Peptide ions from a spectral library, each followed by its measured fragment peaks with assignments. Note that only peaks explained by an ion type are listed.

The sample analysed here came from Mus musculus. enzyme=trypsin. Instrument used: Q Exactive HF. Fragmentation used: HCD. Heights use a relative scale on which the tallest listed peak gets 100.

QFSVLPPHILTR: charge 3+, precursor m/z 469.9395
120.081 ... 100 [imm(F)]
157.109 ... 5 [y1-H2O]
158.092 ... 15 [y1-NH3]
175.118 ... 79 [y1]
248.138 ... 4 [a2]
259.139 ... 4 [y2-NH3]
320.200 ... 16 [y5^2+]
368.727 ... 17 [y6^2+]
389.248 ... 9 [y3]
417.256 ... 31 [y7^2+]
444.222 ... 13 [b4-H2O]
502.332 ... 25 [y4]
558.313 ... 4 [b10-NH3^2+]
639.397 ... 18 [y5]
736.444 ... 36 [y6]
833.505 ... 23 [y7]
ID confidence: near certain, 99%

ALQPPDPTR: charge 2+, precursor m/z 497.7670
129.113 ... 2 [imm(R)]
157.133 ... 47 [a2]
158.092 ... 15 [y1-NH3]
175.118 ... 57 [y1]
185.128 ... 26 [b2]
293.152 ... 9 [y5^2+]
310.139 ... 6 [internal PPD]
313.188 ... 5 [b3]
341.679 ... 24 [y6^2+]
355.208 ... 2 [y3-H2O]
356.194 ... 5 [y3-NH3]
373.218 ... 100 [y3]
396.702 ... 3 [y7-H2O^2+]
488.246 ... 8 [y4]
585.297 ... 27 [y5]
622.324 ... 2 [b6]
682.349 ... 73 [y6]
810.412 ... 6 [y7]
ID confidence: near certain, 99%